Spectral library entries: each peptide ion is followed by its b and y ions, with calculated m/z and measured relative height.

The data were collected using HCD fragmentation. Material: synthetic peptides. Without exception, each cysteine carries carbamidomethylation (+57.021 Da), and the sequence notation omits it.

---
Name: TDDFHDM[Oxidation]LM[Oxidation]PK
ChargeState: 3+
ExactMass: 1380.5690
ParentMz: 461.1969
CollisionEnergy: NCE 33
mz: [147.113, 217.082, 244.166, 332.109, 391.201, 452.207, 504.285, 525.741, 583.254, 640.768, 651.320, 766.347, 903.406]
height: [227, 153, 999, 18, 158, 516, 51, 236, 211, 292, 83, 273, 75]
ion: ["y1", "b2", "y2", "b3", "y3", "y7(2+)", "y4", "y8(2+)", "y9(2+)", "y10(2+)", "y5", "y6", "y7"]

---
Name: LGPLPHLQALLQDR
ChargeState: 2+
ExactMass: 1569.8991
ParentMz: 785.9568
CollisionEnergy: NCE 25
mz: [175.119, 268.166, 381.250, 418.204, 478.302, 531.289, 547.309, 595.836, 615.361, 644.373, 700.904, 715.410, 728.445, 729.415, 843.468, 856.504, 927.541, 956.552, 1040.625, 1093.611, 1153.709, 1190.664, 1303.748, 1396.795]
height: [136, 232, 108, 36, 20, 79, 23, 999, 82, 29, 434, 80, 87, 258, 138, 35, 25, 118, 27, 97, 30, 894, 25, 92]
ion: ["y1", "b3", "b4", "y3", "b5", "y4", "y9(2+)", "y10(2+)", "b6", "y5", "y12(2+)", "y6", "b7", "y13(2+)", "y7", "b8", "b9", "y8", "b10", "y9", "b11", "y10", "y11", "b13"]

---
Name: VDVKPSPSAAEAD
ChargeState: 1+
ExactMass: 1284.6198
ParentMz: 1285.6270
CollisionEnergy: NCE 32
mz: [539.319, 626.351, 660.284, 747.316, 844.368, 881.473, 972.463, 1071.532, 1081.552]
height: [96, 111, 781, 69, 999, 61, 243, 499, 102]
ion: ["b5", "b6", "y7", "y8", "y9", "b9", "y10", "y11", "b11"]

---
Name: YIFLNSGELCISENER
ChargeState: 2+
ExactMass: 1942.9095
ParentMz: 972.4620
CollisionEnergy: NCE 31
mz: [175.119, 277.155, 304.162, 418.204, 424.223, 537.307, 547.247, 634.279, 647.291, 651.350, 704.312, 738.382, 747.363, 834.388, 907.394, 924.446, 1020.478, 1037.530, 1149.521, 1206.542, 1293.574, 1407.617, 1520.701, 1667.769]
height: [136, 999, 42, 195, 616, 62, 124, 632, 16, 21, 12, 19, 313, 14, 695, 14, 566, 13, 205, 568, 615, 670, 195, 114]
ion: ["y1", "b2", "y2", "y3", "b3", "b4", "y4", "y5", "y11(2+)", "b5", "y12(2+)", "b6", "y6", "y14(2+)", "y7", "b8", "y8", "b9", "y9", "y10", "y11", "y12", "y13", "y14"]

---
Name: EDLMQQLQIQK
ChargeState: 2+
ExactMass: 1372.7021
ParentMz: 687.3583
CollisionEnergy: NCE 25
mz: [147.113, 245.077, 275.171, 358.161, 388.255, 443.261, 489.201, 508.781, 516.314, 565.324, 617.260, 622.837, 629.398, 745.319, 757.457, 858.403, 885.515, 986.461, 1016.556, 1099.545, 1129.640, 1227.604]
height: [390, 443, 444, 779, 575, 131, 156, 206, 615, 222, 142, 19, 535, 158, 772, 195, 999, 160, 546, 137, 84, 68]
ion: ["y1", "b2", "y2", "b3", "y3", "y7(2+)", "b4", "y8(2+)", "y4", "y9(2+)", "b5", "y10(2+)", "y5", "b6", "y6", "b7", "y7", "b8", "y8", "b9", "y9", "b10"]

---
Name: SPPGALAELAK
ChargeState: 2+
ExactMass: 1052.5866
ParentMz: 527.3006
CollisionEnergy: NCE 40
mz: [147.113, 185.092, 218.150, 282.145, 331.234, 339.166, 435.258, 460.277, 483.785, 531.314, 644.398, 715.435, 772.456, 869.509]
height: [449, 793, 220, 102, 190, 23, 412, 226, 341, 266, 131, 94, 307, 999]
ion: ["y1", "b2", "y2", "b3", "y3", "b4", "y9(2+)", "y4", "y10(2+)", "y5", "y6", "y7", "y8", "y9"]

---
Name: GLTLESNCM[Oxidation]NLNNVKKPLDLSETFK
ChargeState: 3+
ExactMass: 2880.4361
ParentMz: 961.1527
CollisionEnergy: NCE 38
mz: [147.113, 171.113, 272.160, 294.181, 395.229, 524.271, 611.304, 724.388, 839.415, 1049.551, 1177.646]
height: [378, 569, 999, 475, 402, 179, 351, 290, 216, 730, 135]
ion: ["y1", "b2", "b3", "y2", "y3", "y4", "y5", "y6", "y7", "y9", "y10"]

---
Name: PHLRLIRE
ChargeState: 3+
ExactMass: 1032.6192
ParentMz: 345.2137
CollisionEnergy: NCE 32
mz: [148.060, 235.119, 252.656, 265.668, 304.162, 309.198, 343.719, 348.203, 365.740, 400.261, 417.246, 468.791, 504.304, 530.330, 686.431, 799.515]
height: [20, 114, 10, 3, 29, 4, 43, 3, 5, 489, 45, 999, 5, 77, 5, 3]
ion: ["y1", "b2", "b4(2+)", "y4(2+)", "y2", "b5(2+)", "y5(2+)", "b3", "b6(2+)", "y6(2+)", "y3", "y7(2+)", "b4", "y4", "y5", "y6"]

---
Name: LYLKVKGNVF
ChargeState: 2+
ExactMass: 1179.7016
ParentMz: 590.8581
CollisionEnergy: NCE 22
mz: [166.086, 265.155, 277.155, 390.239, 436.219, 452.784, 458.784, 508.319, 518.334, 534.316, 564.314, 617.402, 663.382, 745.497, 791.477, 904.561]
height: [326, 331, 999, 216, 81, 591, 53, 908, 68, 435, 139, 160, 406, 97, 523, 754]
ion: ["y1", "y2", "b2", "b3", "y4", "y8(2+)", "b8(2+)", "b9(2+)", "b4", "y9(2+)", "y5", "b5", "y6", "b6", "y7", "y8"]

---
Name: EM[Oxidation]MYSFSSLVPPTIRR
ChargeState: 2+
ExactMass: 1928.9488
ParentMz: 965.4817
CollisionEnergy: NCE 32
mz: [175.119, 277.085, 636.875, 680.391, 739.457, 761.922, 827.443, 838.526, 900.960]
height: [286, 102, 84, 143, 430, 129, 80, 77, 999]
ion: ["y1", "b2", "y11(2+)", "y12(2+)", "y6", "y13(2+)", "y14(2+)", "y7", "y15(2+)"]

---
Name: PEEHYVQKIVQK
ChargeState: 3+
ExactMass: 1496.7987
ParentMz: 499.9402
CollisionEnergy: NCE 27
mz: [147.113, 227.103, 328.637, 374.240, 378.172, 421.777, 442.201, 487.324, 493.204, 503.308, 506.248, 562.790, 571.838, 612.325, 615.419, 676.354, 700.880, 743.477, 755.336, 883.394]
height: [833, 404, 389, 165, 404, 126, 280, 377, 365, 346, 500, 290, 326, 340, 406, 306, 999, 459, 301, 202]
ion: ["y1", "b2", "b5(2+)", "y3", "b6(2+)", "y7(2+)", "b7(2+)", "y4", "b4", "y8(2+)", "b8(2+)", "b9(2+)", "y9(2+)", "b10(2+)", "y5", "b11(2+)", "y11(2+)", "y6", "b6", "b7"]

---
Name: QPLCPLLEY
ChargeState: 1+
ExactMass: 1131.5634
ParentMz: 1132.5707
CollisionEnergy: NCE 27
mz: [182.081, 226.119, 311.124, 339.203, 424.208, 499.233, 537.292, 596.286, 634.345, 709.370, 794.375, 822.454, 907.459, 951.497, 1004.512]
height: [5, 42, 17, 362, 78, 398, 18, 53, 999, 172, 280, 270, 24, 234, 70]
ion: ["y1", "b2", "y2", "b3", "y3", "b4", "y4", "b5", "y5", "b6", "y6", "b7", "y7", "b8", "y8"]

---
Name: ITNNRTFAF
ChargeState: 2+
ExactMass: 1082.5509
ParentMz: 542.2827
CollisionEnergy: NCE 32
mz: [166.086, 215.139, 237.123, 300.167, 350.690, 384.192, 424.225, 435.217, 443.225, 459.743, 485.239, 485.741, 599.326, 641.341, 700.374, 755.383, 847.442, 869.426, 918.479, 970.474]
height: [536, 211, 245, 9, 36, 9, 17, 5, 6, 13, 4, 10, 67, 54, 125, 168, 274, 999, 299, 924]
ion: ["y1", "b2", "y2", "b5(2+)", "b6(2+)", "y3", "b7(2+)", "y7(2+)", "b4", "b8(2+)", "y4", "y8(2+)", "b5", "y5", "b6", "y6", "b7", "y7", "b8", "y8"]

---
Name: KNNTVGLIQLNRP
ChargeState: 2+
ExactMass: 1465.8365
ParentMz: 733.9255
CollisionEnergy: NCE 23
mz: [116.071, 386.215, 499.299, 557.304, 627.357, 676.394, 740.441, 910.547, 1009.615, 1110.663, 1224.706, 1338.749]
height: [625, 268, 221, 356, 489, 985, 250, 999, 285, 204, 256, 251]
ion: ["y1", "y3", "y4", "b5", "y5", "b12(2+)", "y6", "y8", "y9", "y10", "y11", "y12"]